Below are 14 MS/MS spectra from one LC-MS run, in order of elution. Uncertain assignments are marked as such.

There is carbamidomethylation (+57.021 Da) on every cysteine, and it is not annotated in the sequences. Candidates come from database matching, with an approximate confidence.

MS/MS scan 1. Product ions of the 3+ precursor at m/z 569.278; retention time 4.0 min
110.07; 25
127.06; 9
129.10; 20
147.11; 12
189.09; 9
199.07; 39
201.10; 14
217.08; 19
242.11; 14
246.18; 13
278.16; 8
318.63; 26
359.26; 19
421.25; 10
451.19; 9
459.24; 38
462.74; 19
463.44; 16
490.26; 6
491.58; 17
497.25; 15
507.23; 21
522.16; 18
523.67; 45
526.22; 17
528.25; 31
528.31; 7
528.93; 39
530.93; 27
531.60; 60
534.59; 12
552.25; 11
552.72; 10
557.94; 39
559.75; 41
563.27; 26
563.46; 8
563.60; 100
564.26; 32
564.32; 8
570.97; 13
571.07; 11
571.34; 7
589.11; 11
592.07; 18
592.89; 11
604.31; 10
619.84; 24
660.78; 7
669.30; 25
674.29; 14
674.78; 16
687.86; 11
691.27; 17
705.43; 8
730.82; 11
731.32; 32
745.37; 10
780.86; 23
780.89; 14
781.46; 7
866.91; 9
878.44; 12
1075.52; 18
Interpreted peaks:
* 147.11 = y1
* 246.18 = y2
* 359.26 = y3
* 421.25 = y7^2+
* 687.86 = y12^2+
* 745.37 = y13^2+
* 497.25 = y13^3+
* 530.93 = y14^3+
* 217.08 = b2
* 674.29 = b12^2+
* 730.82 = b13^2+
* 129.10 = y1-H2O
* 199.07 = b2-H2O
* 189.09 = a2
* 563.27 = precursor-H2O^3+
* 563.60 = precursor-NH3^3+
* 459.24 = int(HAHL)
* 110.07 = immonium H
Candidates:
* DTDHGPQNHHAHLVK (90%)

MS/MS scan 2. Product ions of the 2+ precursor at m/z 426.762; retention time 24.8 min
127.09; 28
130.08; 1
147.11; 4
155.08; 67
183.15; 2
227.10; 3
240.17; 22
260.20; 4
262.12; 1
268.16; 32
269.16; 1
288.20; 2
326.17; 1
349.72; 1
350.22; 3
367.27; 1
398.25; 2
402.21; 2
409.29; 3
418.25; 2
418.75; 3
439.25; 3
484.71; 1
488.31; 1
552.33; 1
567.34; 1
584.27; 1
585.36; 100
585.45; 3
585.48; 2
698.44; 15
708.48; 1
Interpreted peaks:
* 147.11 = y1
* 260.20 = y2
* 130.08 = y1-NH3
* 418.25 = precursor-NH3^2+
Candidates:
* KHMPVLK (90%)

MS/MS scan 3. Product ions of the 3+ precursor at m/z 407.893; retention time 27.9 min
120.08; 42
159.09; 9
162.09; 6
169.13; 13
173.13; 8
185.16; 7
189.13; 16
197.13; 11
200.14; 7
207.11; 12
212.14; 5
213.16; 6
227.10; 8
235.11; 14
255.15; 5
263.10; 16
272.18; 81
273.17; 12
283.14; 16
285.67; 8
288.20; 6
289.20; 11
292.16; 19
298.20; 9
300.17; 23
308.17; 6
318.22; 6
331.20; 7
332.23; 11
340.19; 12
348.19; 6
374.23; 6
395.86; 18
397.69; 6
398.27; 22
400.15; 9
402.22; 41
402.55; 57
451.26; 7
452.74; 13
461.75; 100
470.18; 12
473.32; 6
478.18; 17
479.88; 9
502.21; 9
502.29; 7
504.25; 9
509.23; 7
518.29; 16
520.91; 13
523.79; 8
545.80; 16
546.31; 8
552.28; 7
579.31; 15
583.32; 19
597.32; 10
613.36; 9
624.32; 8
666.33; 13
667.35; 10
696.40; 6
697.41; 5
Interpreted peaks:
* 583.32 = y5
* 292.16 = y5^2+
* 696.40 = y6
* 461.75 = y8^2+
* 308.17 = y8^3+
* 518.29 = y9^2+
* 300.17 = b2
* 340.19 = y6-NH3^2+
* 452.74 = y8-H2O^2+
* 272.18 = a2
* 159.09 = immonium W
Candidates:
* WLPELVEHAK (90%)

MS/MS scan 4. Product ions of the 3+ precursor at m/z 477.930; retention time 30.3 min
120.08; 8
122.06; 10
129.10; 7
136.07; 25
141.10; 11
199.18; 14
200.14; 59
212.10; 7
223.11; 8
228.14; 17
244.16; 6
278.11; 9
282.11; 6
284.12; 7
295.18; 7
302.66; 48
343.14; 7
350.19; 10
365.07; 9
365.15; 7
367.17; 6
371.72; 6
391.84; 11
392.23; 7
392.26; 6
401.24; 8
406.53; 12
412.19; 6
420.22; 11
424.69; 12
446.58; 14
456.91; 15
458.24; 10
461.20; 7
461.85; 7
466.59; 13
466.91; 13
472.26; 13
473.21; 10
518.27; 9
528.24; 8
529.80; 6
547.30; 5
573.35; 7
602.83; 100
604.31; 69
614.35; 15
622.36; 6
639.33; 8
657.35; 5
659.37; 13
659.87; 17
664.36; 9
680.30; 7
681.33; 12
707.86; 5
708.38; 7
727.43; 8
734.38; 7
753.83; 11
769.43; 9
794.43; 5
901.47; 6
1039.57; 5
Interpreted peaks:
* 420.22 = y3
* 604.31 = y5
* 302.66 = y5^2+
* 901.47 = y8
* 602.83 = y10^2+
* 659.37 = y11^2+
* 228.14 = b2
* 350.19 = y6-H2O^2+
* 1039.57 = y9-H2O
* 200.14 = a2
* 472.26 = precursor-NH3^3+
* 120.08 = immonium F
* 659.87 = y11^2+ isotope
Candidates:
* NLFRPSLPSSWK (90%)

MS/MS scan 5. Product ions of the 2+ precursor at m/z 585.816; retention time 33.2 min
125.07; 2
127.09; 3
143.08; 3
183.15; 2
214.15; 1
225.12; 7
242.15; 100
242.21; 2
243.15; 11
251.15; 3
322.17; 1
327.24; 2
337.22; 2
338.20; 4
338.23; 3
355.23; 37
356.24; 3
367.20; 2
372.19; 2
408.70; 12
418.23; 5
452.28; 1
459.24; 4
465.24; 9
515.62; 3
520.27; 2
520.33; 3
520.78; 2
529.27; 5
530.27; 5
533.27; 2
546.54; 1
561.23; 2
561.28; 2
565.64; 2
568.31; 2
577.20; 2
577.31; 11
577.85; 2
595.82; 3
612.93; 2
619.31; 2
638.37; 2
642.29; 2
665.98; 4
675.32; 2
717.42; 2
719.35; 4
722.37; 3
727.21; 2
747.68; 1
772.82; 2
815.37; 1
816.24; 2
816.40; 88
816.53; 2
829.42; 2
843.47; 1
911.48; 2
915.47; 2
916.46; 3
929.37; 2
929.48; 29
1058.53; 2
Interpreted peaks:
* 533.27 = y5
* 719.35 = y6
* 816.40 = y7
* 408.70 = y7^2+
* 929.48 = y8
* 465.24 = y8^2+
* 529.27 = y9^2+
* 242.15 = b2
* 355.23 = b3
* 452.28 = b4
* 638.37 = b5
* 911.48 = y8-H2O
* 520.27 = y9-H2O^2+
* 225.12 = b2-NH3
* 337.22 = b3-H2O
* 338.20 = b3-NH3
* 214.15 = a2
* 327.24 = a3
* 577.31 = precursor-NH3^2+
* 642.29 = int(PWDSVG)
Candidates:
* IQLPWDSVGR (99%)

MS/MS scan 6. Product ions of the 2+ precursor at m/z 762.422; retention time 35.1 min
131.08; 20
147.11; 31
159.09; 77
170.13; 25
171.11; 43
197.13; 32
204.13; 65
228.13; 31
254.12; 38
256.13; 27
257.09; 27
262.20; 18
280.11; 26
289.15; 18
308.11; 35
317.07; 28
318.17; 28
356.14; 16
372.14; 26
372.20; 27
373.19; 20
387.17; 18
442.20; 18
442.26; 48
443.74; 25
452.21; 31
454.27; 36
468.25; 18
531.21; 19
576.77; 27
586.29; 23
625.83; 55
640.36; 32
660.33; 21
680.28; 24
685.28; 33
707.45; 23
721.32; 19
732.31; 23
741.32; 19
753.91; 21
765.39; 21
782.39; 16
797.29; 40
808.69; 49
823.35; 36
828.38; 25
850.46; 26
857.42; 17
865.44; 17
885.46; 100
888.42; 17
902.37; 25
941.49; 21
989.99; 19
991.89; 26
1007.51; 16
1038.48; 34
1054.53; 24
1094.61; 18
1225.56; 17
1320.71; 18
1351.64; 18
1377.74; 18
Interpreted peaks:
* 147.11 = y1
* 204.13 = y2
* 318.17 = y3
* 454.27 = b4
* 1320.71 = b11
* 1377.74 = b12
* 586.29 = y5-NH3
* 885.46 = y7-NH3
* 753.91 = precursor-NH3^2+
* 256.13 = int(SPA)
* 159.09 = immonium W
Candidates:
* RLPSPALWWVNGK (90%)

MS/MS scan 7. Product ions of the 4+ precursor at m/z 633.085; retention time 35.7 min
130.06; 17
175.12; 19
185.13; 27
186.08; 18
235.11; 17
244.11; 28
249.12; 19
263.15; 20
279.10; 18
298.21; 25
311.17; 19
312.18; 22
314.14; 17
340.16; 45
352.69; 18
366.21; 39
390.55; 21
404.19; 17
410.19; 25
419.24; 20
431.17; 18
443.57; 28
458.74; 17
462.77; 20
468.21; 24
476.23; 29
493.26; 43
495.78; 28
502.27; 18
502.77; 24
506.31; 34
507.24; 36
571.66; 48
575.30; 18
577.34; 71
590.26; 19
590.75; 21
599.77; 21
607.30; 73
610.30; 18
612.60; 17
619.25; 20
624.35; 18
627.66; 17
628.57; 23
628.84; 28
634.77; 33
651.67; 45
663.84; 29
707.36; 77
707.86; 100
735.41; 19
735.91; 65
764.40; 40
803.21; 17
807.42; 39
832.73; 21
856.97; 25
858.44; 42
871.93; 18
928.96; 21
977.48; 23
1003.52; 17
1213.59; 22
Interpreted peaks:
* 175.12 = y1
* 419.24 = y3
* 507.24 = y8^2+
* 1213.59 = y10
* 607.30 = y10^2+
* 663.84 = y11^2+
* 707.36 = y12^2+
* 807.42 = y14^2+
* 651.67 = y18^3+
* 506.31 = b5
* 577.34 = b6
* 366.21 = b8^2+
* 1003.52 = b11
* 502.27 = b11^2+
* 493.26 = b11-H2O^2+
* 628.57 = precursor-H2O^4+
* 628.84 = precursor-NH3^4+
* 340.16 = int(PGGQ)
* 707.86 = y12^2+ isotope
Candidates:
* LHVVGAPGGQSLSLSLDDLHNFPR (90%)

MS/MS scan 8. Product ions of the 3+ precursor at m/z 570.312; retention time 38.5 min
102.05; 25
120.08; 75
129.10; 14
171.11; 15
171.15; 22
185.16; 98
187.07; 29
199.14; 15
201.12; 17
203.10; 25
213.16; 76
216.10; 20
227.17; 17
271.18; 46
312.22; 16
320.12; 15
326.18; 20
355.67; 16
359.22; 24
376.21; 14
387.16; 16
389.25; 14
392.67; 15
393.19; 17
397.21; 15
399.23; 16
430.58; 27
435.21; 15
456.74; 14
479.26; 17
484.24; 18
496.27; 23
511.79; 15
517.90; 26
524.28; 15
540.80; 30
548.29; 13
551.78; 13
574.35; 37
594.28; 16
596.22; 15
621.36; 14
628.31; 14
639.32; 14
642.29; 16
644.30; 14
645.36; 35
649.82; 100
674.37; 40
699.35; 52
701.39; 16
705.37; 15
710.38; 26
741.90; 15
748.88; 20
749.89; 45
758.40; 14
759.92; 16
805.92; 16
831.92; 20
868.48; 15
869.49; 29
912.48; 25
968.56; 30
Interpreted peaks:
* 393.19 = y3
* 649.82 = y11^2+
* 699.35 = y12^2+
* 748.88 = y13^2+
* 213.16 = b2
* 312.22 = b3
* 185.16 = a2
Candidates:
* VLVVPIDGSHWLSMR (90%)

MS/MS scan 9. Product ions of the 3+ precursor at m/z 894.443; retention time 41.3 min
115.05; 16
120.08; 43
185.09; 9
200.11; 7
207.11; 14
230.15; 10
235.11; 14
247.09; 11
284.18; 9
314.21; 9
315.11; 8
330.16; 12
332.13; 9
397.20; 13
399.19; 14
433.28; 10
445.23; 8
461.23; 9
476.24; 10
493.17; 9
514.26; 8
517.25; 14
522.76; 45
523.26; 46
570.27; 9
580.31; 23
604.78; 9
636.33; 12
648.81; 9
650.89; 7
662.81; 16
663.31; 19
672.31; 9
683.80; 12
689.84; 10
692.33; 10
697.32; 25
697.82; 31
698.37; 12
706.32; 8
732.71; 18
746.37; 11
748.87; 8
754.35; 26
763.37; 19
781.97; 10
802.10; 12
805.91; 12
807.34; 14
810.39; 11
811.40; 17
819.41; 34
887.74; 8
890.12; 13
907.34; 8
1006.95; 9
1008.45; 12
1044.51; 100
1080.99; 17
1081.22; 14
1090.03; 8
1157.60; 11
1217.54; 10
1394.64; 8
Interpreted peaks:
* 1044.51 = y8
* 522.76 = y8^2+
* 1157.60 = y9
* 662.81 = b12^2+
* 706.32 = b13^2+
* 819.41 = b15^2+
* 1394.64 = b13-NH3
* 697.32 = b13-H2O^2+
* 697.82 = b13-NH3^2+
* 754.35 = b14-NH3^2+
* 810.39 = b15-H2O^2+
* 314.21 = int(SLL)
* 330.16 = int(ESL)
* 120.08 = immonium F
* 523.26 = y8^2+ isotope
* 663.31 = b12^2+ isotope
Candidates:
* FPHLQNCLAGGESLLPETLENWR (60%)
* something else (40%)

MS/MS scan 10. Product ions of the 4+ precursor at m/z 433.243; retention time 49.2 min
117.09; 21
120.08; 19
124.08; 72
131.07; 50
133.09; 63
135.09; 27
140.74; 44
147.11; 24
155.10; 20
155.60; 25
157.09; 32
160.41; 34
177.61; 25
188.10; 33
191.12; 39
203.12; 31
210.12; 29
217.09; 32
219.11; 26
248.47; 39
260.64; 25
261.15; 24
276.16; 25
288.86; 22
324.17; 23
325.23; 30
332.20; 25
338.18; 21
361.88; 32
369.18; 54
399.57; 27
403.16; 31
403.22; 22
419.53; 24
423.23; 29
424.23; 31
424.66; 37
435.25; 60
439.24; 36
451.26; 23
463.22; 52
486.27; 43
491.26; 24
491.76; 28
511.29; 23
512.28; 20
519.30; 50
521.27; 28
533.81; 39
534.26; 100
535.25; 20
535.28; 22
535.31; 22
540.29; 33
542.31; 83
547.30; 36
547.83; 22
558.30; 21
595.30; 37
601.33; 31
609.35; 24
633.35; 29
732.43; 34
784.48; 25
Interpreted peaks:
* 276.16 = y2
* 423.23 = y3
* 260.64 = y4^2+
* 633.35 = y5
* 732.43 = y6
* 435.25 = y7^2+
* 542.31 = y9^2+
* 361.88 = y9^3+
* 399.57 = y10^3+
* 463.22 = b4
* 534.26 = b5
* 533.81 = y9-NH3^2+
* 540.29 = b10-H2O^2+
* 338.18 = int(THV)
* 451.26 = int(ITHV)
* 120.08 = immonium F
Candidates:
* FSLDALITHVLPFEK (99%)

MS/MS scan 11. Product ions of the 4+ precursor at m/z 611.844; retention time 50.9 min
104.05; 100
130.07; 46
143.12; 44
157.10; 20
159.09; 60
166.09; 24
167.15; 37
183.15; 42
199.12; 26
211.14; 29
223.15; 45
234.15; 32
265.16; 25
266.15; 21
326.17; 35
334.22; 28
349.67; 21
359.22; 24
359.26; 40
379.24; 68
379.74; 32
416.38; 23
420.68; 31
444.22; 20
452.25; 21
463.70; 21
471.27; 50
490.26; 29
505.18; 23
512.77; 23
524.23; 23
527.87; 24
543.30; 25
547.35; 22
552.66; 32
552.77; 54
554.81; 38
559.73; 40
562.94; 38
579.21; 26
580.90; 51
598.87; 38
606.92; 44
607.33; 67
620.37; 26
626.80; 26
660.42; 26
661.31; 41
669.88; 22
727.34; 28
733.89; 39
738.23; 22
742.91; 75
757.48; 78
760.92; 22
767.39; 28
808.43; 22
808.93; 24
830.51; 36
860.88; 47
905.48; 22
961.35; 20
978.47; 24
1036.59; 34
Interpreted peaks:
* 234.15 = y2
* 547.35 = y5
* 660.42 = y6
* 757.48 = y7
* 379.24 = y7^2+
* 620.37 = b6
* 830.51 = b8
* 733.89 = y13-NH3^2+
* 104.05 = immonium M
Candidates:
* LLQPPAPIMPLDTNWPLLTVSK (90%)

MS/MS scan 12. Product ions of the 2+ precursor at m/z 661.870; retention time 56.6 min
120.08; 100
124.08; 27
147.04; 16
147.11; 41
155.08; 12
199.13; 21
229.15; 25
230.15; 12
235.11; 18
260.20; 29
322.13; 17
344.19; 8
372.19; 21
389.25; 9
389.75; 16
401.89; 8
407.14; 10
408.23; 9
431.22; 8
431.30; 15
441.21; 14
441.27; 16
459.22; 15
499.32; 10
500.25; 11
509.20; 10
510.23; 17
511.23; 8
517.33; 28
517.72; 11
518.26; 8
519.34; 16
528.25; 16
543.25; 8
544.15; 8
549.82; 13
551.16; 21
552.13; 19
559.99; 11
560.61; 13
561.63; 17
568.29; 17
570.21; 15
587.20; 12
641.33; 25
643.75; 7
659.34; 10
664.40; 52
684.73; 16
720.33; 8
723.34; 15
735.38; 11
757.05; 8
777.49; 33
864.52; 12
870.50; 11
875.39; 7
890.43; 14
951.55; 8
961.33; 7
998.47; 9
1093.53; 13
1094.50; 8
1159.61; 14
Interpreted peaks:
* 147.11 = y1
* 260.20 = y2
* 517.33 = y5
* 664.40 = y6
* 777.49 = y7
* 389.25 = y7^2+
* 864.52 = y8
* 951.55 = y9
* 549.82 = y10^2+
* 372.19 = b3
* 459.22 = b4
* 659.34 = b6
* 499.32 = y5-H2O
* 441.21 = b4-H2O
* 528.25 = b5-H2O
* 641.33 = b6-H2O
* 1159.61 = b11-NH3
* 344.19 = a3
* 235.11 = int(FS)
* 120.08 = immonium F
Candidates:
* [Gln->pyro-Glu]-QLFSSLFSGILK (99%)

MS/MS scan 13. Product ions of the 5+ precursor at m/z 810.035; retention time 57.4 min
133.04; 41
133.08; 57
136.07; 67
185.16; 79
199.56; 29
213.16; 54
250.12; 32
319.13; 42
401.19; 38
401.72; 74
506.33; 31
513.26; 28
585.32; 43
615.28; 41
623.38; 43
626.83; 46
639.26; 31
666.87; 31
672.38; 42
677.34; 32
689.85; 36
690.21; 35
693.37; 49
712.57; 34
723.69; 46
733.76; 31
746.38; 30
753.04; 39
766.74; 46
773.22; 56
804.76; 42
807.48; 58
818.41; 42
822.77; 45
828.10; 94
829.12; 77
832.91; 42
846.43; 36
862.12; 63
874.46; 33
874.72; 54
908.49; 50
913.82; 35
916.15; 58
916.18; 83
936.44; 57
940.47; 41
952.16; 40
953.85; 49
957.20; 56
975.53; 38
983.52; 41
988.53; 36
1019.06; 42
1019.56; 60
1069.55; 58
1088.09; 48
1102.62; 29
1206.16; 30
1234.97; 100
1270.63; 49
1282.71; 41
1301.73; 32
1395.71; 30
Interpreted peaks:
* 626.83 = y10^2+
* 1019.06 = y18^2+
* 766.74 = y20^3+
* 1206.16 = y21^2+
* 828.10 = y22^3+
* 916.15 = y24^3+
* 953.85 = y25^3+
* 213.16 = b2
* 1282.71 = b14-H2O
* 185.16 = a2
* 136.07 = immonium Y
* 1019.56 = y18^2+ isotope
Candidates:
* IVLGGFSQGGALSLYTALTCPHPLAGIVALSCWLPLHR (60%)
* something else (40%)

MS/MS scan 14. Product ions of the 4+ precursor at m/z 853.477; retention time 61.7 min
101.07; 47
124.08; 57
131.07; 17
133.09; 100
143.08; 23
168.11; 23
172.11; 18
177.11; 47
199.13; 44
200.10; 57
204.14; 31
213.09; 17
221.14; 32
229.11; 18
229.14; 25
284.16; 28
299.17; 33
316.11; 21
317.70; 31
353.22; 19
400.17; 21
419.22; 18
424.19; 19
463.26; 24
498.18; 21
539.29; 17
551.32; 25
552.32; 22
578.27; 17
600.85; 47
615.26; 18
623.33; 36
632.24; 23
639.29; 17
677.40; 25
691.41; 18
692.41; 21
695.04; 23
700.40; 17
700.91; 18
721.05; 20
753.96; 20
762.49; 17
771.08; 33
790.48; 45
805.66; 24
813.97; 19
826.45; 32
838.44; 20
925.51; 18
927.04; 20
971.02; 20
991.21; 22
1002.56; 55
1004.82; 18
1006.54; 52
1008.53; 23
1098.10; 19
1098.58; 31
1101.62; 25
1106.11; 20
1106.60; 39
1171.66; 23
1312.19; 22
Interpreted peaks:
* 204.14 = y2
* 826.45 = y7
* 925.51 = y8
* 463.26 = y8^2+
* 1171.66 = y10
* 971.02 = y17^2+
* 1006.54 = y18^2+
* 695.04 = y19^3+
* 691.41 = b7
* 790.48 = b8
* 1002.56 = b10
* 1101.62 = b11
* 762.49 = a8
* 316.11 = int(AED)
* 623.33 = int(PHQFI)
* 101.07 = immonium Q
Candidates:
* LPPNVVAVPDVVQAAEDADILIFVVPHQFIGK (90%)

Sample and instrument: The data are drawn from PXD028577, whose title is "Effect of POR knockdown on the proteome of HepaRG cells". The material is from Homo sapiens. Experimental condition: strain: HepaRG; material: differentiated HepaRG cells; genotype: vector control. The sample was digested using trypsin. Analysis was carried out on 6550 iFunnel Q-TOF LC/MS.